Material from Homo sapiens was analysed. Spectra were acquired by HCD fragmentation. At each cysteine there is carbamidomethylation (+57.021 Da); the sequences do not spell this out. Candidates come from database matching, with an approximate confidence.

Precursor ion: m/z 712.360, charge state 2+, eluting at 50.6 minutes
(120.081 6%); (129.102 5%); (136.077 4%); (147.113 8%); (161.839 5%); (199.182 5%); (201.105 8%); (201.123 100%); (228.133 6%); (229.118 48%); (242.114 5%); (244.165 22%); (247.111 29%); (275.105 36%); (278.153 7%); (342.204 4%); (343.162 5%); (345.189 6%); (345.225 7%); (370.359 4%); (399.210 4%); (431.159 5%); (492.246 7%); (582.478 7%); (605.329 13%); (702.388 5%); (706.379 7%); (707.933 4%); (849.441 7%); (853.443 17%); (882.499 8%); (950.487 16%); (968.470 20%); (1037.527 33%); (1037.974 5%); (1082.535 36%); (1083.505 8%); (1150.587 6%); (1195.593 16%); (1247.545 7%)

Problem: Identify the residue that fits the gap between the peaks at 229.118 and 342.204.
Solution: The interval measures 113.086 and matches leucine or isoleucine (L/I), residue mass 113.084.

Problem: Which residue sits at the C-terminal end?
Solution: K (lysine).

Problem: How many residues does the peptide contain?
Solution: Residue count: 12.

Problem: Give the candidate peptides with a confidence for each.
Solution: DILNDFTLDVMK
Probability correct: 0.99

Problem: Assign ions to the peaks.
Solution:
imm(F) 120.081
y1-H2O 129.102
y1 147.113
a2 201.123
internal LN 228.133
b2 229.118
y2 278.153
b3 342.204
internal LND 343.162
y4 492.246
y5 605.329
y6 706.379
y7 853.443
y8 968.470
y9 1082.535
y10 1195.593

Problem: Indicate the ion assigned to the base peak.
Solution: m/z 201.123 is a2: the first 2 residues (DI), charge 1+, minus CO.

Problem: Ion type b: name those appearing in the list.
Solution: b2 and b3.

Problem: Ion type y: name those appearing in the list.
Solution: y1, y2, y4, y5, y6, y7, y8, y9 and y10.